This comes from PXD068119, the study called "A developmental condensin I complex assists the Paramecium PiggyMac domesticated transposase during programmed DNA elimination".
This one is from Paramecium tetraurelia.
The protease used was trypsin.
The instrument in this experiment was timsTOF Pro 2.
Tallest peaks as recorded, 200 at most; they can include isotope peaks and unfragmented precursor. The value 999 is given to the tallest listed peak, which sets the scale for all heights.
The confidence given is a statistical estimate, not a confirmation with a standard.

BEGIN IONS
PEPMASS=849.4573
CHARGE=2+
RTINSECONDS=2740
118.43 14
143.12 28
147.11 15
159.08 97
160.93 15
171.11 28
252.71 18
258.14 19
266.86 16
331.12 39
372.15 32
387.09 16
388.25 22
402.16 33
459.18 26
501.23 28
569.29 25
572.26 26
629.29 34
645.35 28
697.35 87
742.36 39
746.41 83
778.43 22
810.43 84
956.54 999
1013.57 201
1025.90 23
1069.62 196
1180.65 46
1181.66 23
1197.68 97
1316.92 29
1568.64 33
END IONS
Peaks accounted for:
* 147.11 = y1 +K
* 388.25 = y3 +QI
* 645.35 = y5 +QE
* 746.41 = y6 +T
* 956.54 = y8 +PL
* 1069.62 = y9 +L
* 1197.68 = y10 +Q
* 171.11 = b2 +VA
* 258.14 = b3 +S
* 501.23 = b5 +GE(cam)
* 629.29 = b6 +Q
* 742.36 = b7 +L
* 1180.65 = y10-NH3
* 143.12 = a2
* 159.08 = internal AS
* 331.12 = internal SGE(cam)
* 372.15 = internal GE(cam)Q
* 402.16 = internal ASGE(cam)
* 459.18 = internal SGE(cam)Q
* 569.29 = internal PLTQE
* 697.35 = internal PLTQEQ
* 1181.66 = y10-NH3 iso1
Peptide matches:
1) VASGE(cam)QLPLTQEQIK 70%
Observed mass: 1696.900 Da